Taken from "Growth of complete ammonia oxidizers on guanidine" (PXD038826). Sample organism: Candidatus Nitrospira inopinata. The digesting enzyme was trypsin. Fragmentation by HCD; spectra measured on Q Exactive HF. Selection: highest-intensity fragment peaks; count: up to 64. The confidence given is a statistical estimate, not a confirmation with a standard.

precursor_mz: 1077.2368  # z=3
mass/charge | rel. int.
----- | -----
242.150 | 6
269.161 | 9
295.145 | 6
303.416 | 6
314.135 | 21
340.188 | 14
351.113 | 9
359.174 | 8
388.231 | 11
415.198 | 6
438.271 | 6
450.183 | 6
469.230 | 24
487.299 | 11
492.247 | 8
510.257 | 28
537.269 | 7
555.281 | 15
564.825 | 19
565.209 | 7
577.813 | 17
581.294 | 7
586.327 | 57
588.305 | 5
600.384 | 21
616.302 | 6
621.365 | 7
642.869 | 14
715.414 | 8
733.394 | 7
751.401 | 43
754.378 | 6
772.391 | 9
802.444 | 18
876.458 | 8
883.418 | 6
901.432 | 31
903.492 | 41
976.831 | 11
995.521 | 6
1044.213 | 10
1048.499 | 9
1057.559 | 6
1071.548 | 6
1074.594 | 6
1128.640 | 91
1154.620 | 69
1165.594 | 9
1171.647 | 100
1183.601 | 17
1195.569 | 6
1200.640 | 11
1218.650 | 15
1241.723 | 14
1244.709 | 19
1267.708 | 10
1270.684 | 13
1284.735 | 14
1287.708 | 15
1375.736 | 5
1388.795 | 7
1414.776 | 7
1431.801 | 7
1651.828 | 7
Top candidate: VAAPDTPVPFSTPLEEFFLPK(carb)TSDIVAAAR - 90%
Mods: carbamylation on K21; Calculated mass: 3228.6707 Da; Matched intensity: 64%; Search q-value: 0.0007; From protein: Putative Pyruvate dehydrogenase E1 component, subunit beta (NITINOP_0948, A0A0S4KN95); Location: 296-325; Order taken from the database: P4-T6, P7-V8, P9-F10, S11-T12, P13-E16, A27-R30
Explained peaks: 1171.647 = y11+, 1154.620 = y11-NH3+, 586.327 = y11++, 751.401 = b8+, 903.492 = y9+, 510.257 = int. PDTPV, 469.230 = int. PLEE, 314.135 = int. PDT, 600.384 = y6+, 802.444 = y8+, 577.813 = y11-NH3++, 1183.601 = b12+, 555.281 = b6+, 1284.735 = y12+, 340.188 = int. PLE, 642.869 = y12++, 487.299 = y5+, 388.231 = y4+, 1267.708 = y12-NH3+, 1044.213 = y29+++, 1165.594 = b12-H2O+, 269.161 = int. PK(carb), 715.414 = y7+, 733.394 = b8-H2O+, 537.269 = b6-H2O+, 1651.828 = b16+, 1431.801 = y13+, 1414.776 = y13-NH3+, 242.150 = b3+, 995.521 = b10+, 1074.594 = y10+, 1057.559 = y10-NH3+, 616.302 = int. PLEEF, 295.145 = int. FF, 1375.736 = b14-H2O+